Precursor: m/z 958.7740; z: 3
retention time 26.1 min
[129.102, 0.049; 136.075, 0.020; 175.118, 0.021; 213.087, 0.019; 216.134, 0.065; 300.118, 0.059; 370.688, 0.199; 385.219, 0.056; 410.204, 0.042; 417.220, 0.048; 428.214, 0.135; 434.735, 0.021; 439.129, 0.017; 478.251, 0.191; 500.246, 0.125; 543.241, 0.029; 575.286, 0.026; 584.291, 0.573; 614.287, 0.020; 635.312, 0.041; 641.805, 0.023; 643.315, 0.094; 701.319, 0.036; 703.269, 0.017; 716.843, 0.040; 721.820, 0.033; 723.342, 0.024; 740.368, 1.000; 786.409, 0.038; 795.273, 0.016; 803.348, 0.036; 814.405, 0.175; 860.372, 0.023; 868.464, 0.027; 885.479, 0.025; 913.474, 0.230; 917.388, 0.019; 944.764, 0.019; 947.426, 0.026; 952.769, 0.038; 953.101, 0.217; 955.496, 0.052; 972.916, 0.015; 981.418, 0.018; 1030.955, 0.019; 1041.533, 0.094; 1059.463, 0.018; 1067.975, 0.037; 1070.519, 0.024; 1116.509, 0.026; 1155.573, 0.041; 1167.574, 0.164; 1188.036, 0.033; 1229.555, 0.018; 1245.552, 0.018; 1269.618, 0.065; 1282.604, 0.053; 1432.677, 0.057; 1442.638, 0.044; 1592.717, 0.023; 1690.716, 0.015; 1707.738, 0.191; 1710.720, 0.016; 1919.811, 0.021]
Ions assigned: y1 +R (175.12), y3 +NQ (417.22), y5 +PE (643.32), y6 +P (740.37), y6 2+ (370.69), y7 +K (868.46), y7 2+ (434.74), y8 +S (955.50), y8 2+ (478.25), y9 +D (1070.52), y10 +P (1167.57), y10 2+ (584.29), y11 +D (1282.60), y11 2+ (641.81), y12 +C[+57.0215] (1442.64), y12 2+ (721.82), y13 2+ +Y (803.35), y14 2+ +N (860.37), y15 2+ +N (917.39), y16 2+ +Q (981.42), y17 2+ +V (1030.96), y20 2+ +NSI (1188.04), y21 2+ +D (1245.55), b3 +RLD (385.22), b4 +D (500.25), b5 +N (614.29), b6 +S (701.32), b7 +I (814.41), b8 +V (913.47), b9 +Q (1041.53), b10 +N (1155.57), b11 +N (1269.62), b11 2+ (635.31), b12 +Y (1432.68), b12 2+ (716.84), b13 +C[+57.0215] (1592.72), b14 +D (1707.74), b16 +PD (1919.81), b18 2+ +SK (1067.98), b19 2+ +P (1116.51), b21 2+ +PE (1229.56), y6-NH3 (723.34), y10-H2O 2+ (575.29), y16-NH3 2+ (972.92), b14-NH3 (1690.72), b18-NH3 2+ (1059.46), a7 (786.41), a8 (885.48), p-H2O 3+ (952.77), p-NH3 3+ (953.10), internal-DP (213.09), internal-SK (216.13), internal-PDS (300.12), internal-PDSK (428.21), internal-YC[+57.0215]D (439.13), immonium Y (136.08)
Best hit: RLDDNSIVQNNYC[+57.0215]DPDSKPPENQR
P(correct): 0.99
Next best: none
Modifications: carbamidomethylation on C13
Calculated monoisotopic mass: 2873.2998 Da
Error: +0.1 ppm
Share of listed intensity explained: 96%
Order not fixed by the main ion series: R1-D3, P20-E21, N22-Q23

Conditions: Sample conditions: run type: standard. Fragmentation | HCD. Origin: chemical peptide synthesis.